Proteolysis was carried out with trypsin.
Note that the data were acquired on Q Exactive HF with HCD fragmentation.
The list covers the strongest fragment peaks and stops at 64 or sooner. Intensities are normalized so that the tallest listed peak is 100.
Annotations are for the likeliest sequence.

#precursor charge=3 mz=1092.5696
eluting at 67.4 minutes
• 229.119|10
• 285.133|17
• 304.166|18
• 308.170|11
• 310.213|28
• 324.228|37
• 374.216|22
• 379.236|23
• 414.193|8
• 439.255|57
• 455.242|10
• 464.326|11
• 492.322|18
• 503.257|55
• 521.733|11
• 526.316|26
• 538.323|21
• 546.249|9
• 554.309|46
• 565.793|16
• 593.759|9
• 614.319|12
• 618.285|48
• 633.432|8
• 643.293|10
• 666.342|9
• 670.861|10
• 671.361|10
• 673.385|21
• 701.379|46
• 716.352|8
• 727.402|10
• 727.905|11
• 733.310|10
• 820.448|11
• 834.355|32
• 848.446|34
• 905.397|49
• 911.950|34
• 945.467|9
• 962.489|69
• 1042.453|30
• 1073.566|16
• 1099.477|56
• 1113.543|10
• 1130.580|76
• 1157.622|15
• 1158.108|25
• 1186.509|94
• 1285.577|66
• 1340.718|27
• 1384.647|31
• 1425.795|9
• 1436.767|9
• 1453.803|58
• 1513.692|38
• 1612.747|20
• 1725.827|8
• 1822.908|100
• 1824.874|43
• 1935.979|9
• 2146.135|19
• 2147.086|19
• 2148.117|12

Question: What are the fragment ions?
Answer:
m/z 374.22: y4+
m/z 503.26: y5+ +E
m/z 618.29: y6+ +D
m/z 733.31: y7+ +D
m/z 834.36: y8+ +T
m/z 905.40: y9+ +A
m/z 1042.45: y10+ +H
m/z 521.73: y10++
m/z 1099.48: y11+ +G
m/z 1186.51: y12+ +S
m/z 593.76: y12++
m/z 1285.58: y13+ +V
m/z 643.29: y13++
m/z 1384.65: y14+ +V
m/z 1513.69: y15+ +E
m/z 1612.75: y16+ +V
m/z 1822.91: y18+ +PL
m/z 911.95: y18++
m/z 1935.98: y19+ +L
m/z 2146.14: y21+ +PL
m/z 1073.57: y21++
m/z 304.17: b3+ +FVG
m/z 554.31: b5+ +LH
m/z 701.38: b6+ +F
m/z 848.45: b7+ +F
m/z 962.49: b8+ +N
m/z 1130.58: b10+ +PA
m/z 565.79: b10++
m/z 614.32: b11++ +P
m/z 1340.72: b12+ +L
m/z 670.86: b12++
m/z 1453.80: b13+ +L
m/z 727.40: b13++
m/z 945.47: b8-NH3+
m/z 1113.54: b10-NH3+
m/z 1436.77: b13-NH3+
m/z 526.32: a5+
m/z 673.39: a6+
m/z 820.45: a7+
m/z 229.12: internal VE
m/z 285.13: internal HF
m/z 308.17: internal GLH
m/z 310.21: internal PLV
m/z 324.23: internal PLL
m/z 379.24: internal PAPL
m/z 439.26: internal PLVE
m/z 455.24: internal GLHF
m/z 492.32: internal PAPLL
m/z 538.32: internal PLVEV
m/z 546.25: internal HFFN
m/z 633.43: internal PLLPLV
m/z 671.36: b12++ 13C
m/z 727.91: b13++ 13C

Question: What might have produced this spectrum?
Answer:
1. FVGLHFFNPAPLLPLVEVVSGHATDDEAAGR 0.99

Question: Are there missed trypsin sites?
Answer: No.